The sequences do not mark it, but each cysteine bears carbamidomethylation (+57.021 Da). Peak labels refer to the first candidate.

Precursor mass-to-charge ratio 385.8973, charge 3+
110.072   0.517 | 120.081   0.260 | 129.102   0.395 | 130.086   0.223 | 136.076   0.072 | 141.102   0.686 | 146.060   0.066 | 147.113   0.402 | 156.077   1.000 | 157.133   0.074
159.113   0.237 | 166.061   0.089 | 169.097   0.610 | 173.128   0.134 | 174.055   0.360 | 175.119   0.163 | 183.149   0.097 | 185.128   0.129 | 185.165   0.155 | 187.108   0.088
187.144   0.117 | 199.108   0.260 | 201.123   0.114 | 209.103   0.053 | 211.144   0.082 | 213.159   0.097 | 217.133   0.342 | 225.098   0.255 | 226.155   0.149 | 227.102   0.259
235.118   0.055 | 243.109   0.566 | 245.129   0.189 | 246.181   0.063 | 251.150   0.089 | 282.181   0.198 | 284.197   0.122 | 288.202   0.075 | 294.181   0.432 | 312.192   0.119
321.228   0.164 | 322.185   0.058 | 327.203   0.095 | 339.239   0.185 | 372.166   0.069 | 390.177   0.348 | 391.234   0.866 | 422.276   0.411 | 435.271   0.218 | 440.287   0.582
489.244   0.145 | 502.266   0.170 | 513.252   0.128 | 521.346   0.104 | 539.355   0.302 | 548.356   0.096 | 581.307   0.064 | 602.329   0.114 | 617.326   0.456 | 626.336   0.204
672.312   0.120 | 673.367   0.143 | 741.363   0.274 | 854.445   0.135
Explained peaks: {"120.081": "imm. F", "129.102": "y1-H2O", "130.086": "y1-NH3", "147.113": "y1", "226.155": "b2", "294.181": "y2", "312.192": "internal PIT", "321.228": "b3-H2O", "339.239": "b3", "391.234": "y3", "422.276": "b4-H2O", "440.287": "b4", "502.266": "y4-H2O", "521.346": "b5-H2O", "539.355": "b5", "617.326": "y5"}
Best candidate: KPITVPEPFK
Est. probability: 0.99
Competing matches: none close
Modifications: none | Elemental formula: C56H90N12O14 | Calculated monoisotopic mass: 1154.6699 Da | Precursor mass error: +0.1 ppm | Bonds covered: 7 of 9 | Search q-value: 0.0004 | Protein: Targeting protein for Xklp2 (LOC118264619, A0A9R0EH65) | Location: 194-203 | Taxon: Spodoptera frugiperda | Residues whose order the peaks leave open: K1-P2, P6-E7

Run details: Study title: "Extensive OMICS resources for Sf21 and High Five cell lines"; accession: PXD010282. The study covers Spodoptera frugiperda and Trichoplusia ni. Sample conditions: strain: Sf21; material: cells; extract: tryptic peptides, high pH reversed-phase prefractionated; method: MaxQuant Andromeda peak list, HCD FTMS. Peptides were generated by digestion with trypsin. Fragments with a clear isotope pattern were recalculated as singly charged ions.